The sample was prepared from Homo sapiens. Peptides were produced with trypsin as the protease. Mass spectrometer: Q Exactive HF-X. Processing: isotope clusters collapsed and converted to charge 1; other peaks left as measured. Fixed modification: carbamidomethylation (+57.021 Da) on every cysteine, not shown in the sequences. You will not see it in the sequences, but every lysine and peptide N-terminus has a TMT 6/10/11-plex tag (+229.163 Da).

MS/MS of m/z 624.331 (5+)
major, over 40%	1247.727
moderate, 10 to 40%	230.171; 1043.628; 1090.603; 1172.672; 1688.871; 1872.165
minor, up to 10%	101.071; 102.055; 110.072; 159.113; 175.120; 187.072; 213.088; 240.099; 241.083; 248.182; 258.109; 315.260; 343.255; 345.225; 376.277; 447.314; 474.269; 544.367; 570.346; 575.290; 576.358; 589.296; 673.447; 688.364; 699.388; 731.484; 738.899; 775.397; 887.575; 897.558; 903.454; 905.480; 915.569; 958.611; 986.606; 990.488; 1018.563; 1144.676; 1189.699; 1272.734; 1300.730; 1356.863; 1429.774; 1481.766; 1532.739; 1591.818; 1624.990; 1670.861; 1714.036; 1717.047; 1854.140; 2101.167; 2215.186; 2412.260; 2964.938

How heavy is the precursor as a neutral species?
It comes to 3116.619 Da, via (m/z − 1.00728) × 5.

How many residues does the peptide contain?
24 residues in total.

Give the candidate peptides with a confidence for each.
SKGPSAGEQEPDKESGASVDEVAR
Est. probability: 99%

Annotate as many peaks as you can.
101.071 (imm Q) | 102.055 (imm E) | 175.120 (y1) | 230.171 (cleaved tag) | 240.099 (internal AGE-H2O) | 258.109 (internal AGE) | 345.225 (y3) | 474.269 (y4) | 570.346 (internal PDK) | 589.296 (y5) | 688.364 (y6) | 699.388 (internal EPDK) | 731.484 (b3) | 738.899 (y12++) | 775.397 (y7) | 887.575 (a5) | 897.558 (b5-H2O) | 903.454 (y9) | 915.569 (b5) | 958.611 (a6) | 986.606 (b6) | 990.488 (y10) | 1043.628 (b7) | 1144.676 (a8) | 1172.672 (b8) | 1272.734 (a9) | 1300.730 (b9) | 1429.774 (b10) | 1591.818 (y13) | 1670.861 (y14-H2O) | 1688.871 (y14) | 2215.186 (b15) | 2412.260 (b18-H2O)

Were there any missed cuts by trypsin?
2 altogether: after K2 and K13.

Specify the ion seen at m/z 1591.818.
Ion: y13. m/z: 1591.818. Corresponds to the last 13 residues (DKESGASVDEVAR), charge 1+.

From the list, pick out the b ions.
b3, b5, b6, b7, b8, b9, b10 and b15.

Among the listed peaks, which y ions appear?
y1, y3, y4, y5, y6, y7, y9, y10, y12, y13 and y14.